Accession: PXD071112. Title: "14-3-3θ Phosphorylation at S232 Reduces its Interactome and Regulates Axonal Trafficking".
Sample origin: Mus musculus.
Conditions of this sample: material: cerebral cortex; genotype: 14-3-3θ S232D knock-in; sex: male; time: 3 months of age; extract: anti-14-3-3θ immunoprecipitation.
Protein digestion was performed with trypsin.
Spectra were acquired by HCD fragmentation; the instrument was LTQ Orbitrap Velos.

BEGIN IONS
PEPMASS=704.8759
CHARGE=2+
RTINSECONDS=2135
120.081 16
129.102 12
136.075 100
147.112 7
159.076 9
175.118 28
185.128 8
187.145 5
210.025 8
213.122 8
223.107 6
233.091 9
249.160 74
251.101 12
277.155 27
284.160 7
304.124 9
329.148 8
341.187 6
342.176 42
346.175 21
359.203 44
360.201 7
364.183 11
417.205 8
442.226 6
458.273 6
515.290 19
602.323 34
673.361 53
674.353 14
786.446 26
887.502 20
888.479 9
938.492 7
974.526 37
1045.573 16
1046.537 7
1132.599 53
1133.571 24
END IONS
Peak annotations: 136.075 imm. Y, 159.076 internal AS, 175.118 y1, 185.128 internal LA, 249.160 a2, 277.155 b2, 284.160 internal VPS, 341.187 y3-H2O, 342.176 y3-NH3, 359.203 y3, 458.273 y4, 515.290 y5, 602.323 y6, 673.361 y7, 786.446 y8, 1132.599 y12
Rank 1: IYTASSLASGVPSR
Match confidence: 99%
Mass error: +1.0 ppm
Observed mass: 1407.737 Da
Order taken from the database: I1-Y2, T3-S6, P12-S13